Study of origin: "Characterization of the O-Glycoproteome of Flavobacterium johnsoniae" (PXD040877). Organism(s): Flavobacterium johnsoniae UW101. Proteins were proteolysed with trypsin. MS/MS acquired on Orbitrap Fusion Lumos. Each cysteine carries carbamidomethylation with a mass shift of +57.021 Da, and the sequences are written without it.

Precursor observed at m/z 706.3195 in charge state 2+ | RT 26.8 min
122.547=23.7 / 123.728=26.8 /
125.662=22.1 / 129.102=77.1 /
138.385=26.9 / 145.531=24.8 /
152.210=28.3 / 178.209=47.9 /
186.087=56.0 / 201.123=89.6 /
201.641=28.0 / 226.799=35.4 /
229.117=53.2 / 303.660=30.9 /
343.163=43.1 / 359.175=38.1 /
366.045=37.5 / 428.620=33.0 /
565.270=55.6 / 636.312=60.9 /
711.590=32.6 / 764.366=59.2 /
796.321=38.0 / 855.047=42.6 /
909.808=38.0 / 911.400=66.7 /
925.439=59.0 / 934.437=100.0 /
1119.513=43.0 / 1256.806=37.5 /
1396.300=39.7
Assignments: 201.123 a2 | 229.117 b2 | 343.163 b3 | 565.270 y4 | 636.312 y5 | 764.366 y6 | 911.400 y7 | 934.437 y8-64 | 1119.513 y10-64
Proposed sequence: DLNASM[Oxidation]QAENFR
Est. probability: 99%
Next best: none
Modified residues: oxidation on M6
Chemical formula: C57H90N18O22S
Precursor error: +3.3 ppm
Matched intensity: 41%
Bonds covered: 6 of 11
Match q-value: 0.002
Precursor neutral mass: 1410.624 Da